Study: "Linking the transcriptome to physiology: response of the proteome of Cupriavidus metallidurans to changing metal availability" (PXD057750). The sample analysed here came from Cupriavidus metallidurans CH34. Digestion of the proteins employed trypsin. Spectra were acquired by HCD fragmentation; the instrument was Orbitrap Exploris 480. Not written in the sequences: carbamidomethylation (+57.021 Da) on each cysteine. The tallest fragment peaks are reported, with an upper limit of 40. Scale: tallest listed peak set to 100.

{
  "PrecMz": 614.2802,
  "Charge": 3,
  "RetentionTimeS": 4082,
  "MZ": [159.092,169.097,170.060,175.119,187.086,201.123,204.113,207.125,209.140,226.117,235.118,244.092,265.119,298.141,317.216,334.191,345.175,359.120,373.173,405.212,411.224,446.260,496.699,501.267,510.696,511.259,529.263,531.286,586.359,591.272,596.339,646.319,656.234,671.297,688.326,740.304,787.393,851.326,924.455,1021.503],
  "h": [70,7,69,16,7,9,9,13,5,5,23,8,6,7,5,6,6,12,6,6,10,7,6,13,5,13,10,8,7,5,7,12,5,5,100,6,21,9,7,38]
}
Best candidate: WQDDQFPHVPGETER
Est. probability: 99%
Modified residues: none
Molecular formula: C81H113N23O27
Precursor error: +0.6 ppm
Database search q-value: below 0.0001
Matched peaks: y6 at 688.326, immonium W at 159.092, y9 at 1021.503, internal PH at 235.118, y7 at 787.393, y1 at 175.119, internal PH-CO at 207.125, y9++ at 511.259, internal QDD at 359.120, internal QD at 244.092, y8 at 924.455, y3 at 405.212, y5 at 591.272, y6-NH3 at 671.297, b5-NH3 at 656.234